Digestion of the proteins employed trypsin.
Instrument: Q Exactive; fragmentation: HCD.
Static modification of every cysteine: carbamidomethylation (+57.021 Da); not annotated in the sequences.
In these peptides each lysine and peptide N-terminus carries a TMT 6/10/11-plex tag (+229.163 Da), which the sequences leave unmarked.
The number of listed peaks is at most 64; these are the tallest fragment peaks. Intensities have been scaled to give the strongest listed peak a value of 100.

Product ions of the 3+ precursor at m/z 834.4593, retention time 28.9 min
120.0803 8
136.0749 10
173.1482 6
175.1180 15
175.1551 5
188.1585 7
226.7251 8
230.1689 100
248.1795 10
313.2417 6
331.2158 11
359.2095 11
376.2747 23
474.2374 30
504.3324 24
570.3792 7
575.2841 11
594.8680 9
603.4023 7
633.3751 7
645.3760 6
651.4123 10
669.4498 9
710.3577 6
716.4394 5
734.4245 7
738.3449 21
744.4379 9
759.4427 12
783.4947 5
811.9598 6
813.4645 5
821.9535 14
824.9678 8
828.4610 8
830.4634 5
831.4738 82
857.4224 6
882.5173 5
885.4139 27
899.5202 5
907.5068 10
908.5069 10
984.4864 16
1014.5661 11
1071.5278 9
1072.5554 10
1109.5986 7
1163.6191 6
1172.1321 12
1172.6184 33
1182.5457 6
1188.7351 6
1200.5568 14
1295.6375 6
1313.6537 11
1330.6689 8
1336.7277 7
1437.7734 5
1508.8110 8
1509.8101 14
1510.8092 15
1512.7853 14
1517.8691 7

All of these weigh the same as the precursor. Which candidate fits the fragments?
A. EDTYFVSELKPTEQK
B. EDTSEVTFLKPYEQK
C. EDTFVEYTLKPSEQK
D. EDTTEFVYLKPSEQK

It is A, EDTYFVSELKPTEQK. Matches (b and y ions) = 21 for A, 7 for B, 7 for C and 7 for D.

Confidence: confident, 99%
Peaks accounted for: {"120.0803": "imm. F", "136.0749": "imm. Y", "230.1689": "tag ion", "331.2158": "a1", "359.2095": "b1", "376.2747": "y1", "474.2374": "b2", "504.3324": "y2", "575.2841": "b3", "594.8680": "y6++", "633.3751": "y3", "651.4123": "y7++", "669.4498": "LKPT internal", "710.3577": "a4", "734.4245": "y4", "738.3449": "b4", "759.4427": "y9++", "813.4645": "y5-H2O", "828.4610": "p-H2O+++", "831.4738": "y5", "857.4224": "a5", "882.5173": "y11++", "885.4139": "b5", "984.4864": "b6", "1014.5661": "y13++", "1071.5278": "b7", "1182.5457": "b8-H2O", "1188.7351": "y6", "1200.5568": "b8", "1295.6375": "b9-H2O", "1313.6537": "b9", "1517.8691": "y9"}